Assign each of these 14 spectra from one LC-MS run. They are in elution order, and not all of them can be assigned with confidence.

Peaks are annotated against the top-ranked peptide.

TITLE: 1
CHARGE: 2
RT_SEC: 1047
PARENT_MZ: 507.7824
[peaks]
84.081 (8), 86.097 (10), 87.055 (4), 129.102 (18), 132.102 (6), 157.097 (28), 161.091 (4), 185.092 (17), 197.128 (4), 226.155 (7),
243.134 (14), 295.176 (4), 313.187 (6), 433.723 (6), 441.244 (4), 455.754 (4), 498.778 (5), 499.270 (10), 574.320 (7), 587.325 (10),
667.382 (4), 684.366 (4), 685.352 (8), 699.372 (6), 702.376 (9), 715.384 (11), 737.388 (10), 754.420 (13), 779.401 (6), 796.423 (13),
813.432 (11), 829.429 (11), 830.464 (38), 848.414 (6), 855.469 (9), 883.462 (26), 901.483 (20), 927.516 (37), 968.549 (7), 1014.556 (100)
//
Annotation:
| m/z | ion |
|---|---|
| 132.102 | y(1) |
| 574.320 | y(5) |
| 702.376 | y(6) |
| 830.464 | y(7) |
| 927.516 | y(8) |
| 185.092 | b(2) |
| 313.187 | b(3) |
| 441.244 | b(4) |
| 754.420 | b(7) |
| 883.462 | b(8) |
| 243.134 | y(2)-H2O |
| 684.366 | y(6)-H2O |
| 685.352 | y(6)-NH3 |
| 455.754 | y(8)-NH3++ |
| 295.176 | b(3)-H2O |
| 737.388 | b(7)-NH3 |
| 433.723 | b(8)-NH3++ |
| 157.097 | a(2) |
| 855.469 | a(8) |
| 498.778 | p-H2O++ |
| 499.270 | p-NH3++ |
| 1014.556 | p |
| 226.155 | internal PK |
| 84.081 | imm K-NH3 |
| 86.097 | imm L/I |
Hits:
1) SPKQKGQEI - 0.99

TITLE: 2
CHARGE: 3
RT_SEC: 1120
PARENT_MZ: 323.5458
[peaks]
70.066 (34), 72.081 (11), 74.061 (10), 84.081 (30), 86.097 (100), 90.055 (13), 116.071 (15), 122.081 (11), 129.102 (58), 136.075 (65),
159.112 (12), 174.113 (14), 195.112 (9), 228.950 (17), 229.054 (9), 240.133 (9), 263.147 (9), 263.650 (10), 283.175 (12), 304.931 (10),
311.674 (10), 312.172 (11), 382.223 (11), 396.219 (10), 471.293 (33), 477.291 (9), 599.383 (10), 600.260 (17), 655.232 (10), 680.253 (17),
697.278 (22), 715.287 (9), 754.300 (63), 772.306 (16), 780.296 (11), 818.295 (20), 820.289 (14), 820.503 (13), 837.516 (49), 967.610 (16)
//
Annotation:
| m/z | ion |
|---|---|
| 159.112 | y(3)++ |
| 471.293 | y(5) |
| 599.383 | y(6) |
| 837.516 | b(8) |
| 820.503 | b(8)-NH3 |
| 283.175 | internal KPG |
| 70.066 | imm P |
| 84.081 | imm K-NH3 |
| 86.097 | imm L/I |
Hits:
1) LQKKPGKGL - 0.90

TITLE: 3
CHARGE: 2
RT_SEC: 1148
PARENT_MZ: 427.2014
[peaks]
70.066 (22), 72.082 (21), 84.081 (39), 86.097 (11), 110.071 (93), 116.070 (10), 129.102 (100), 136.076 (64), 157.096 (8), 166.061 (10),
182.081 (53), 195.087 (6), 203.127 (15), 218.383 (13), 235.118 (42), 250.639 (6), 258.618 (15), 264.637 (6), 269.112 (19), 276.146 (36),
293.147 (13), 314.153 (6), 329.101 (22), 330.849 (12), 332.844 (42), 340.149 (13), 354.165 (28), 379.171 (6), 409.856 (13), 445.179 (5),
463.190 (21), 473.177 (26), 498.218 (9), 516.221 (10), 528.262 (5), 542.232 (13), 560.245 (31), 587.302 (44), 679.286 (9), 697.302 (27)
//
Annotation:
| m/z | ion |
|---|---|
| 182.081 | y(1) |
| 269.112 | y(2) |
| 463.190 | y(4) |
| 560.245 | y(5) |
| 697.302 | y(6) |
| 157.096 | b(2) |
| 528.262 | b(5) |
| 264.637 | b(5)++ |
| 293.147 | b(6)++ |
| 445.179 | y(4)-H2O |
| 542.232 | y(5)-H2O |
| 679.286 | y(6)-H2O |
| 340.149 | y(6)-H2O++ |
| 276.146 | b(3)-H2O |
| 129.102 | a(2) |
| 195.087 | internal HG |
| 235.118 | internal HP |
| 379.171 | internal PHGS |
| 70.066 | imm P |
| 72.082 | imm V |
| 110.071 | imm H |
| 136.076 | imm Y |
Hits:
1) GVHPHGSY - 0.99

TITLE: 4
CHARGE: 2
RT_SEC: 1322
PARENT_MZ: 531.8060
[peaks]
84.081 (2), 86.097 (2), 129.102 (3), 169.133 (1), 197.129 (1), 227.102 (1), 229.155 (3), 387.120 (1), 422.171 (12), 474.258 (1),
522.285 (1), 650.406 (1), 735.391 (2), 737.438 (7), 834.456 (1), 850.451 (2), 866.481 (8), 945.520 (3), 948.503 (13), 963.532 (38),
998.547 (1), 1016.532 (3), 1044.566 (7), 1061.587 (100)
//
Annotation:
| m/z | ion |
|---|---|
| 229.155 | y(2) |
| 650.406 | y(5) |
| 737.438 | y(6) |
| 866.481 | y(7) |
| 963.532 | y(8) |
| 197.129 | b(2) |
| 834.456 | b(7) |
| 945.520 | y(8)-H2O |
| 169.133 | a(2) |
| 735.391 | internal PESHRK |
| 84.081 | imm K-NH3 |
| 86.097 | imm L/I |
Hits:
1) VPESHRKPL - 0.99

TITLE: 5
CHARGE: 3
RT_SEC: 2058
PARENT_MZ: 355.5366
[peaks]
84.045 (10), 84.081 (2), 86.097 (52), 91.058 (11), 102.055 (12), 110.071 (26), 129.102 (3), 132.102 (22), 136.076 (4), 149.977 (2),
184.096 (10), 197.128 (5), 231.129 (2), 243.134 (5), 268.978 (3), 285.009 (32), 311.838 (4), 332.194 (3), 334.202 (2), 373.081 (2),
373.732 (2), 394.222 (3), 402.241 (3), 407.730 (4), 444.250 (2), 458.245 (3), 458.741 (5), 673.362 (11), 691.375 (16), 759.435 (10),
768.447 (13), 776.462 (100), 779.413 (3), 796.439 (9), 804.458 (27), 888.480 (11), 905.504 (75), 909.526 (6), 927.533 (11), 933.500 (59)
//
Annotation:
| m/z | ion |
|---|---|
| 132.102 | y(1) |
| 927.533 | y(8) |
| 691.375 | b(6) |
| 804.458 | b(7) |
| 933.500 | b(8) |
| 243.134 | y(2)-H2O |
| 909.526 | y(8)-H2O |
| 673.362 | b(6)-H2O |
| 394.222 | b(7)-NH3++ |
| 458.245 | b(8)-H2O++ |
| 458.741 | b(8)-NH3++ |
| 776.462 | a(7) |
| 905.504 | a(8) |
| 84.045 | imm E-H2O |
| 86.097 | imm L/I |
| 102.055 | imm E |
| 110.071 | imm H |
Hits:
1) HPRRGSLEL - 0.99

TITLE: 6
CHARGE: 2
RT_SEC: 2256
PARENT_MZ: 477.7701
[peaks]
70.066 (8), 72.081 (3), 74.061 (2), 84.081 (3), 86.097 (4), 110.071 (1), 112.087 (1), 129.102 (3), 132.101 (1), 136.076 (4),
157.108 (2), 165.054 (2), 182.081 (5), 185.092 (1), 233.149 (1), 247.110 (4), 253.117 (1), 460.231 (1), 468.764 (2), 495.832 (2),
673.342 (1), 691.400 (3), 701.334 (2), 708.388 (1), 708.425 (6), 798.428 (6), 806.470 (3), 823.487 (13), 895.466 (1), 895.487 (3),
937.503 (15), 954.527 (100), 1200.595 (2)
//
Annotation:
| m/z | ion |
|---|---|
| 247.110 | y(2) |
| 460.231 | y(4) |
| 798.428 | y(7) |
| 708.425 | b(6) |
| 691.400 | b(6)-NH3 |
| 468.764 | p-H2O++ |
| 954.527 | p |
| 70.066 | imm P |
| 86.097 | imm L/I |
| 112.087 | imm R-NH3 |
Hits:
1) RPQLGRPM - 0.90

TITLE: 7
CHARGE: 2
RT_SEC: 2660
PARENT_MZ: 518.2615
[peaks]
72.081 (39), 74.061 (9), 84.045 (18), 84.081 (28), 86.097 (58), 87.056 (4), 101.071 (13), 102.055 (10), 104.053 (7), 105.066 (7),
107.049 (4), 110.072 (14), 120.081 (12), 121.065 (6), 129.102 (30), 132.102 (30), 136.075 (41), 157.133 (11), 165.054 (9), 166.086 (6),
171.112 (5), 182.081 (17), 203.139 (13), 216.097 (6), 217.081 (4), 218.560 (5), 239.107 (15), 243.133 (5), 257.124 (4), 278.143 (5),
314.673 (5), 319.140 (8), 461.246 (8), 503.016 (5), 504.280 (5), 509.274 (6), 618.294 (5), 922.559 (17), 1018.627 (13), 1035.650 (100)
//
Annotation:
| m/z | ion |
|---|---|
| 132.102 | y(1) |
| 203.139 | y(2) |
| 216.097 | b(2) |
| 278.143 | b(5)-H2O++ |
| 74.061 | imm T |
| 84.045 | imm E-H2O |
| 84.081 | imm K-NH3 |
| 86.097 | imm L/I |
| 101.071 | imm Q |
| 102.055 | imm E |
| 104.053 | imm M |
Hits:
1) SQKQTMEAL - 0.90

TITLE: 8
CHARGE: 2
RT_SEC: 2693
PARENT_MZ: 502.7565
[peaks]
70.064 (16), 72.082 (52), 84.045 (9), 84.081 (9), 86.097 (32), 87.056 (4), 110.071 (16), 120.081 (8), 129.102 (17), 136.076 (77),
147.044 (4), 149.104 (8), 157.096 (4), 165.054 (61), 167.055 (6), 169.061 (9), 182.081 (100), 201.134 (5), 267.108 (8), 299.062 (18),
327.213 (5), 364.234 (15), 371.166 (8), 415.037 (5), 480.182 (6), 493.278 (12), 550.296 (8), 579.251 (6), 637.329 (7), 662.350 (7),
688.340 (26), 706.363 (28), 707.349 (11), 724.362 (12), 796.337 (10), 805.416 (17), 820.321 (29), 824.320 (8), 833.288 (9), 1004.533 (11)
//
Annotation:
| m/z | ion |
|---|---|
| 182.081 | y(1) |
| 364.234 | b(3) |
| 493.278 | b(4) |
| 550.296 | b(5) |
| 637.329 | b(6) |
| 724.362 | b(7) |
| 805.416 | b(8)-H2O |
| 267.108 | internal HE |
| 72.082 | imm V |
| 84.045 | imm E-H2O |
| 86.097 | imm L/I |
| 110.071 | imm H |
| 136.076 | imm Y |
Hits:
1) IIHEGSSVY - 0.99

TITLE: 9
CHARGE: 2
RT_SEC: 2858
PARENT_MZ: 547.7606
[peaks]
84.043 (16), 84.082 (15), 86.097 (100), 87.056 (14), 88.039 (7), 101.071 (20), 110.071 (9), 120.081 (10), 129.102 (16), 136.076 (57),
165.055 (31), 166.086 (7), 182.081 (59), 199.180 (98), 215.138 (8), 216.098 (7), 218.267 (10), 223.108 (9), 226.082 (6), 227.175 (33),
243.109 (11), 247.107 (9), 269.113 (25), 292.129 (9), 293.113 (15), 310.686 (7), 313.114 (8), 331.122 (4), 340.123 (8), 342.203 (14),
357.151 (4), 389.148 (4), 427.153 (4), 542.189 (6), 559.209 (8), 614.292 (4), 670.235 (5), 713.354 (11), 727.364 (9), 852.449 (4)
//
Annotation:
| m/z | ion |
|---|---|
| 182.081 | y(1) |
| 227.175 | b(2) |
| 342.203 | b(3) |
| 292.129 | y(2)-H2O |
| 293.113 | y(2)-NH3 |
| 199.180 | a(2) |
| 216.098 | internal SQ |
| 243.109 | internal QN |
| 357.151 | internal QNN |
| 86.097 | imm L/I |
| 87.056 | imm N |
| 88.039 | imm D |
| 101.071 | imm Q |
| 136.076 | imm Y |
Hits:
1) LIDSQNNQY - 0.90

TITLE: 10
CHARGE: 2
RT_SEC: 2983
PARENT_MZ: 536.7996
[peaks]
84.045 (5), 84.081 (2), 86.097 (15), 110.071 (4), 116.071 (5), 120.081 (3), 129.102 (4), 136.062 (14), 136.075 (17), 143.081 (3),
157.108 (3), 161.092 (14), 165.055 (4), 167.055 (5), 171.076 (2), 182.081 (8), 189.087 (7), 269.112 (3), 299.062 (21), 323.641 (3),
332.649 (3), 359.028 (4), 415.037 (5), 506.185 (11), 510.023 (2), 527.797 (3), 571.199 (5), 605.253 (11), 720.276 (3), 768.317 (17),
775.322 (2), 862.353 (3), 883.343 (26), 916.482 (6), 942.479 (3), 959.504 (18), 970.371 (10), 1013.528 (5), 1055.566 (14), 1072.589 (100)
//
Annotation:
| m/z | ion |
|---|---|
| 916.482 | y(8) |
| 527.797 | p-H2O++ |
| 1072.589 | p |
| 84.045 | imm E-H2O |
| 86.097 | imm L/I |
| 120.081 | imm F |
Hits:
1) RPFSPREAL - 0.60

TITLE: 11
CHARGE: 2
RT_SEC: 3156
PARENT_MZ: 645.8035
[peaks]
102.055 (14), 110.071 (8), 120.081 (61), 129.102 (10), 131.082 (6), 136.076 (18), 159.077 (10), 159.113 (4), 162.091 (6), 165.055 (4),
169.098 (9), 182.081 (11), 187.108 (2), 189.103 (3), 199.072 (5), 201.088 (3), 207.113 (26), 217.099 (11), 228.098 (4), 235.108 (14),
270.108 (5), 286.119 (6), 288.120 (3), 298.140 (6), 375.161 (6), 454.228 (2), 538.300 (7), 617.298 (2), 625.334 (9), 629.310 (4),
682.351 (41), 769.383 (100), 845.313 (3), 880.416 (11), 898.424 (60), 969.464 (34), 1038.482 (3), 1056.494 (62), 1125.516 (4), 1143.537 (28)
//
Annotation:
| m/z | ion |
|---|---|
| 182.081 | y(1) |
| 538.300 | y(4) |
| 625.334 | y(5) |
| 682.351 | y(6) |
| 769.383 | y(7) |
| 898.424 | y(8) |
| 969.464 | y(9) |
| 1056.494 | y(10) |
| 1143.537 | y(11) |
| 235.108 | b(2) |
| 880.416 | y(8)-H2O |
| 1038.482 | y(10)-H2O |
| 1125.516 | y(11)-H2O |
| 217.099 | b(2)-H2O |
| 207.113 | a(2) |
| 131.082 | internal SA-CO |
| 159.077 | internal SA |
| 201.088 | internal AE |
| 270.108 | internal SAE-H2O |
| 288.120 | internal SAE |
| 102.055 | imm E |
| 120.081 | imm F |
| 136.076 | imm Y |
Hits:
1) FSSAESGSSLRY - 0.99

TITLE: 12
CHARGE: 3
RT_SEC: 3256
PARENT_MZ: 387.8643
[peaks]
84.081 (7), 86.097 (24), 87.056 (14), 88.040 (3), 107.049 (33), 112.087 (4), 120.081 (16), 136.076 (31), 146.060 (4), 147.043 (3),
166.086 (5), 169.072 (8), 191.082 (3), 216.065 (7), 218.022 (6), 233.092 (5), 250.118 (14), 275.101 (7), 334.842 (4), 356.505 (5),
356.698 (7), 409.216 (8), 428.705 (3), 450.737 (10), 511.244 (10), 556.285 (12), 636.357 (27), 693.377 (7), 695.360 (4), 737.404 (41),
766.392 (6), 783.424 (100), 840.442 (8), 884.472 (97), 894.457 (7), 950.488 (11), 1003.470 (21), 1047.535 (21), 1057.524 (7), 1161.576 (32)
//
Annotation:
| m/z | ion |
|---|---|
| 166.086 | y(1) |
| 409.216 | y(3) |
| 556.285 | y(4) |
| 356.698 | y(5)++ |
| 783.424 | y(6) |
| 884.472 | y(7) |
| 1047.535 | y(8) |
| 695.360 | y(5)-NH3 |
| 766.392 | y(6)-NH3 |
| 87.056 | a(1) |
| 250.118 | a(2) |
| 1161.576 | p |
| 112.087 | imm R-NH3 |
| 120.081 | imm F |
| 136.076 | imm Y |
Hits:
1) NYTARFSRF - 0.99

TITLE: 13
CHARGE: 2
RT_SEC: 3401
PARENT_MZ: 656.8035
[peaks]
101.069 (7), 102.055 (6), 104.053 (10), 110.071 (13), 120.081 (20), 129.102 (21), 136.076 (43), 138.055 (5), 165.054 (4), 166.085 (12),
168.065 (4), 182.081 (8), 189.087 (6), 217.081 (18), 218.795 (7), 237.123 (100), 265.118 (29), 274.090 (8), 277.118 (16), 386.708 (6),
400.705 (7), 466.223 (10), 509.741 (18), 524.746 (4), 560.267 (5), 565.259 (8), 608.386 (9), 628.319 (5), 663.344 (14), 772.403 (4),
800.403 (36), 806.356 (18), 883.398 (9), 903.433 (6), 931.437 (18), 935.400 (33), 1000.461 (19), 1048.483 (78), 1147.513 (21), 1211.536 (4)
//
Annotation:
| m/z | ion |
|---|---|
| 166.085 | y(1) |
| 806.356 | y(6) |
| 935.400 | y(7) |
| 1048.483 | y(8) |
| 524.746 | y(8)++ |
| 1211.536 | y(9) |
| 265.118 | b(2) |
| 663.344 | b(5) |
| 800.403 | b(6) |
| 400.705 | b(6)++ |
| 931.437 | b(7) |
| 466.223 | b(7)++ |
| 509.741 | b(8)++ |
| 1147.513 | b(9) |
| 277.118 | y(2)-H2O |
| 1000.461 | b(8)-H2O |
| 565.259 | b(9)-H2O++ |
| 237.123 | a(2) |
| 772.403 | a(6) |
| 189.087 | internal SE-CO |
| 217.081 | internal SE |
| 102.055 | imm E |
| 104.053 | imm M |
| 110.071 | imm H |
| 120.081 | imm F |
| 136.076 | imm Y |
Hits:
1) TYLERHMSEF - 0.99

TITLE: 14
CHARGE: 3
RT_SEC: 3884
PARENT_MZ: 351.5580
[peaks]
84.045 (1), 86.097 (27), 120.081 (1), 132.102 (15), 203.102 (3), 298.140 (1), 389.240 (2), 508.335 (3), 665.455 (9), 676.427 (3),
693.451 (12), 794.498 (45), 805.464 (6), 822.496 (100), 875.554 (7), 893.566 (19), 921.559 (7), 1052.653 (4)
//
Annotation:
| m/z | ion |
|---|---|
| 132.102 | y(1) |
| 693.451 | b(6) |
| 822.496 | b(7) |
| 921.559 | b(8) |
| 120.081 | b(2)-NH3++ |
| 508.335 | b(4)-NH3 |
| 676.427 | b(6)-NH3 |
| 805.464 | b(7)-NH3 |
| 665.455 | a(6) |
| 794.498 | a(7) |
| 893.566 | a(8) |
| 1052.653 | p |
| 298.140 | internal PAE |
| 84.045 | imm E-H2O |
| 86.097 | imm L/I |
Hits:
1) RVRIPAEVL - 0.90

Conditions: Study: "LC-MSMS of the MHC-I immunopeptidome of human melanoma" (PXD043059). Organism: Homo sapiens. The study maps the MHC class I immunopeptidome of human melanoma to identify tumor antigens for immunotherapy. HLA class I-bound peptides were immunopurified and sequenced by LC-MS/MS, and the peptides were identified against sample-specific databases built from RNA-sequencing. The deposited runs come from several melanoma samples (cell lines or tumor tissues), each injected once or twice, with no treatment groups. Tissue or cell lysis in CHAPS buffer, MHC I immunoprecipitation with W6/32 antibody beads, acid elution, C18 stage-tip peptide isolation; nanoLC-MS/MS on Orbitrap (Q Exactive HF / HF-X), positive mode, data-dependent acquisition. Conditions of this sample: extract: MHC class I immunoprecipitated peptides. The analysis was done without digesting the sample with a protease.